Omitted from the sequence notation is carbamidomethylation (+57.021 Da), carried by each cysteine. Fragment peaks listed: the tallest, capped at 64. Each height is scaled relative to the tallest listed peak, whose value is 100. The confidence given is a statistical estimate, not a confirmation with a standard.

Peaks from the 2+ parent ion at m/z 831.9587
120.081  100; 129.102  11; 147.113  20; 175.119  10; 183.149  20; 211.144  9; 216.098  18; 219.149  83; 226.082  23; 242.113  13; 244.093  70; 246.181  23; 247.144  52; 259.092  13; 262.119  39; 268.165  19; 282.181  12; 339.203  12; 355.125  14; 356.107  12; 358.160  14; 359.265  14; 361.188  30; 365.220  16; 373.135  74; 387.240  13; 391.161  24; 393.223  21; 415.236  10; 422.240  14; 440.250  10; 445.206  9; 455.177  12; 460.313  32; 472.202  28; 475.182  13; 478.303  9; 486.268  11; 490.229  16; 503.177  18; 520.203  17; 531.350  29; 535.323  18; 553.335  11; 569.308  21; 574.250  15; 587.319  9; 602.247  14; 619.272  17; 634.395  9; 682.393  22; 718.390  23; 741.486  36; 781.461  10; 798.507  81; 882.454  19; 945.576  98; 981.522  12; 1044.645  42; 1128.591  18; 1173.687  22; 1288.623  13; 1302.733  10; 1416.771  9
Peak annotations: {"120.08": "imm. F", "129.10": "y1-H2O", "147.11": "y1", "183.15": "internal-PI-CO", "211.14": "internal-PI", "216.10": "internal-NE-CO", "219.15": "a2", "226.08": "internal-NE-H2O", "244.09": "internal-NE", "246.18": "y2", "247.14": "b2", "259.09": "internal-EE", "262.12": "internal-FN", "268.17": "internal-GPI", "282.18": "internal-PIA", "339.20": "internal-GPIA", "355.13": "internal-NEE-H2O", "358.16": "internal-EEV", "359.27": "y3", "361.19": "b3", "373.14": "internal-NEE", "391.16": "internal-FNE", "415.24": "internal-FGPI", "460.31": "y4", "472.20": "internal-NEEV", "490.23": "b4", "520.20": "internal-FNEE", "531.35": "y5", "602.25": "b5-NH3", "619.27": "b5", "741.49": "y7", "798.51": "y8", "945.58": "y9", "1044.65": "y10", "1173.69": "y11", "1302.73": "y12", "1416.77": "y13"}
Candidate: VFNEEVFGPIATIVK
Confidence: 99%
Other contenders: none found
Modifications: none
Molecular formula: C79H123N17O22
Cleavages seen: 12 of 14
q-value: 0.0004
Precursor neutral mass: 1661.903 Da
Order not fixed by the main ion series: V1-F2, P9-I10

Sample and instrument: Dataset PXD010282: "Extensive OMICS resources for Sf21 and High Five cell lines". Species listed for the study: Spodoptera frugiperda and Trichoplusia ni. The sample: strain: Sf21; material: cells; extract: tryptic peptides, high pH reversed-phase prefractionated; method: MaxQuant Andromeda peak list, HCD FTMS. The digest was prepared with trypsin. Fragment peaks have been charge-reduced to 1+ wherever their charge could be determined.